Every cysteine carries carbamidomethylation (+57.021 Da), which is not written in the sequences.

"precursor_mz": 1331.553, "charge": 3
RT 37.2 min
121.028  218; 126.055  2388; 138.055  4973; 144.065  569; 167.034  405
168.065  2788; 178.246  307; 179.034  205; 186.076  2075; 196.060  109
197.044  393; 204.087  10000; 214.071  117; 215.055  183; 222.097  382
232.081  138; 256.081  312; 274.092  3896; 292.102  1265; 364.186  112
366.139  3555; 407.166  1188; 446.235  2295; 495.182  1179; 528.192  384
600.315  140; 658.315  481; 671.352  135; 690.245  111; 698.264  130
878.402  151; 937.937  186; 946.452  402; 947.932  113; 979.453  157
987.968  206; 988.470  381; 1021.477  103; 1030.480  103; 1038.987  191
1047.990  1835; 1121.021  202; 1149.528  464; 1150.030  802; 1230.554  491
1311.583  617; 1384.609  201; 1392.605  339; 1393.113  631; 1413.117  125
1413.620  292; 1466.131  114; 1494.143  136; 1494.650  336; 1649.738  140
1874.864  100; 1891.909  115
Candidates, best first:
#1 TVYVHAN[+2100.7615]QTGYPDPSSR: 90%
Modified residues: an N-glycan of composition HexNAc5Hex4Fuc1NeuAc1 on N7 | Chemical formula: C163H254N30O85 | Explained intensity: 79% | Cleavages seen: 7 of 16 | Protein match: Aggrecan core protein (ACAN, P16112) | Protein positions: 327-343 | Taxon: Homo sapiens | Order not shown by the fragments: T1-Y3, V4-H5, N7-Q8, G10-Y11, P12-D13, P14-R17
Peak assignments:
| m/z | ion |
|---|---|
| 138.055 | HexNAc fragment |
| 144.065 | HexNAc fragment |
| 168.065 | HexNAc-2H2O |
| 186.076 | HexNAc-H2O |
| 204.087 | HexNAc |
| 274.092 | NeuAc-H2O |
| 292.102 | NeuAc |
| 364.186 | b(3) |
| 366.139 | HexHexNAc |
| 446.235 | y(4) |
| 528.192 | Hex2HexNAc |
| 600.315 | b(5) |
| 658.315 | y(6) |
| 671.352 | b(6) |
| 878.402 | y(8) |
| 946.452 | Y0++ |
| 979.453 | y(9) |
| 1047.990 | Y1++ |
| 1121.021 | Y1+Fuc++ |
| 1149.528 | Y2++ |
| 1150.030 | Y2++ iso1 |
| 1230.554 | Y3++ |
| 1311.583 | Y4++ |
| 1392.605 | Y5++ |
| 1393.113 | Y5++ iso1 |
| 1891.909 | Y0 |

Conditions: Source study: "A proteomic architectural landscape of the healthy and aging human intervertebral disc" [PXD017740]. Species: Homo sapiens. The sample: material: intervertebral disc; extract: 4M guanidine hydrochloride extract, tryptic peptides; fraction: high pH reversed-phase fraction 2. Digestion was done with trypsin. For these measurements the instrument was Orbitrap Fusion Lumos and fragmentation was done by HCD.